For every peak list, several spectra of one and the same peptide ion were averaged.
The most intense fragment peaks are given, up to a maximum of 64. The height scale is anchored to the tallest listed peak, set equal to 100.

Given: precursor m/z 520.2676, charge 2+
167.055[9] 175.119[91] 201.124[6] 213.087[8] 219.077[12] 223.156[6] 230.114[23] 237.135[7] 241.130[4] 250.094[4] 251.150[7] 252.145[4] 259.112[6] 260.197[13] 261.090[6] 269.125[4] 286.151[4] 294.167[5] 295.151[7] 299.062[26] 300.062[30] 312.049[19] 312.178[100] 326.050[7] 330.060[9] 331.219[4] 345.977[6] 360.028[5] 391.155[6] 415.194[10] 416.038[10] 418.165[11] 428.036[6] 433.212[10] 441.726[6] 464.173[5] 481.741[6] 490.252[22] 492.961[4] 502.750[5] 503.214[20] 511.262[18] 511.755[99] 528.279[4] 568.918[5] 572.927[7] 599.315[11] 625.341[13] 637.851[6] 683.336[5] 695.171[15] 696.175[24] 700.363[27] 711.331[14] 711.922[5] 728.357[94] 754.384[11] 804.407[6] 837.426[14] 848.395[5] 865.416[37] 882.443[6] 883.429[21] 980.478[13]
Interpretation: REELAEHR [0.99]
Theoretical neutral mass: 1038.5207 Da; Bond coverage: 7 of 7; From protein: PFL-like enzyme TdcE (tdcE, P42632); Organism: Escherichia coli; Residues whose order the peaks leave open: none
Ion assignments:
175.119: y1
312.178: y2
625.341: y5
754.384: y6
883.429: y7
286.151: b2
415.194: b3
528.279: b4
599.315: b5
728.357: b6
865.416: b7
433.212: b7 2+
294.167: y2-H2O
295.151: y2-NH3
269.125: b2-NH3
711.331: b6-NH3
848.395: b7-NH3
700.363: a6
837.426: a7
511.262: prec-H2O 2+
511.755: prec-NH3 2+

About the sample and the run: Organism(s): Escherichia coli. Precursors were fragmented using HCD.